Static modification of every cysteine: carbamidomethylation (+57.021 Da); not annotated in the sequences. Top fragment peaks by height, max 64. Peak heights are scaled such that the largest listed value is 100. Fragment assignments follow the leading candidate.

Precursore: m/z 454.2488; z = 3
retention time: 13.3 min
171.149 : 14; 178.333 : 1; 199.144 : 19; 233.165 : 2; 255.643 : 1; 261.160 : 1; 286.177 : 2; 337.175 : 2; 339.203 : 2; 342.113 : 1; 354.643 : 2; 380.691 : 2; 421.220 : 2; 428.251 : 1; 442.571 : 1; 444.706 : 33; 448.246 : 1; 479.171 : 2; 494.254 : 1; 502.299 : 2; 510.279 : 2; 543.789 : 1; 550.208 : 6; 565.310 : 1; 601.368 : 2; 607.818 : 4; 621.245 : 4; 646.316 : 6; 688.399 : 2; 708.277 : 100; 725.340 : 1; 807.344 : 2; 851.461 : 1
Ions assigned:
502.30,y4
601.37,y5 +V
688.40,y6 +S
851.46,y7 +Y
510.28,b4
255.64,b4^2+
337.18,b5^2+ +Y
380.69,b6^2+ +S
494.25,b8^2+ +VQ
543.79,b9^2+ +V
607.82,b10^2+ +Q
421.22,b7-H2O^2+
448.25,prec-H2O^3+
First choice: RQPQYSVQVQK
Probability correct: 0.90
Mods: none
Calculated mass: 1359.7259 Da
Precursor mass error: -1.0 ppm
Bond coverage: 7 of 10
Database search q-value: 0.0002
Precursor neutral mass: 1359.725 Da

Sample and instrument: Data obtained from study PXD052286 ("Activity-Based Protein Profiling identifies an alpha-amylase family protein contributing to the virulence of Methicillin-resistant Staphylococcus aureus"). Taxonomy: Staphylococcus aureus. Experimental condition: strain: USA300 JE2; material: cells; medium: tryptic soy agar with 100 mM MgCl2; time: 24 h growth; extract: streptavidin enrichment of probe-labelled proteins. enzyme=trypsin. Fragment spectra were generated by CID and measured on LTQ Orbitrap.